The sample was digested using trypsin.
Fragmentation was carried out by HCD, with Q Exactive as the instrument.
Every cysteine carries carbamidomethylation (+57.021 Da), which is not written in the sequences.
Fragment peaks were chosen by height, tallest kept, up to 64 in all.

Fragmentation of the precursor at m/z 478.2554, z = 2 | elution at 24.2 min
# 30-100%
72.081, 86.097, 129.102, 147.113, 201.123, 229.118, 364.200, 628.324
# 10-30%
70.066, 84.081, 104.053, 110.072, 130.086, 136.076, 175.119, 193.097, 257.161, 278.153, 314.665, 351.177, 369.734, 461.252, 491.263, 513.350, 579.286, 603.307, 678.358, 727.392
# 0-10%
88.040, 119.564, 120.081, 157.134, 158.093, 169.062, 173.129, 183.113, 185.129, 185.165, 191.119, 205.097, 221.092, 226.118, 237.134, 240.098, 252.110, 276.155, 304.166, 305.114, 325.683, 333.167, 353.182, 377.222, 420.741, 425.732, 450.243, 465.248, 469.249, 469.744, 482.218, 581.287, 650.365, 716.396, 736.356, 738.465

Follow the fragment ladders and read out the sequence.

With a charge of 2+, the precursor at m/z 478.2554 amounts to 954.496 Da as a neutral molecule.

The y series goes from the C-terminus, and its starting value is water plus a proton (19.018):
y1 147.113: +128.095 = K
y2 278.153: +131.040 = M
y3 377.222: +99.069 = V
y4 491.263: +114.041 = N
y5 628.324: +137.061 = H
y6 727.392: +99.068 = V
Subtract the last y ion from the whole peptide (MH+): 228.11 = a gap consistent with D + L/I, or E + V, or M + P

b ions read from the N-terminal end; the starting point is a proton (1.007):
b2 229.118: +228.111 = a gap consistent with D + L/I, or E + V, or M + P
b4 465.248: +236.130 = a gap consistent with H + V
b5 579.286: +114.038 = N
b6 678.358: +99.072 = V
Interval from the last b ion to the full peptide (MH+ less H2O): 259.13 = a gap consistent with K + M

From these steps alone: <gap 228.111>VHNVMK.

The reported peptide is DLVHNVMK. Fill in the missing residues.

228.111 = DL (calculated 228.111)
Its calculated mass is 954.496 Da, and the precursor gives 954.496.

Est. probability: 99%
Explained peaks: 201.123 = a2, 229.118 = b2, 86.097 = imm(L/I), 628.324 = y5, 147.113 = y1, 364.200 = y6++, 72.081 = imm(V), 129.102 = y1-H2O, 727.392 = y6, 130.086 = y1-NH3, 314.665 = y5++, 110.072 = imm(H), 104.053 = imm(M), 678.358 = b6, 84.081 = imm(K-NH3), 351.177 = internal-VHN, 491.263 = y4, 278.153 = y2, 579.286 = b5, 252.110 = internal-HN, 420.741 = y7++, 450.243 = internal-VHNV, 482.218 = internal-HNVM, 237.134 = internal-VH, 469.744 = p-NH3++, 465.248 = b4, 88.040 = a1, 377.222 = y3, 469.249 = p-H2O++, 650.365 = a6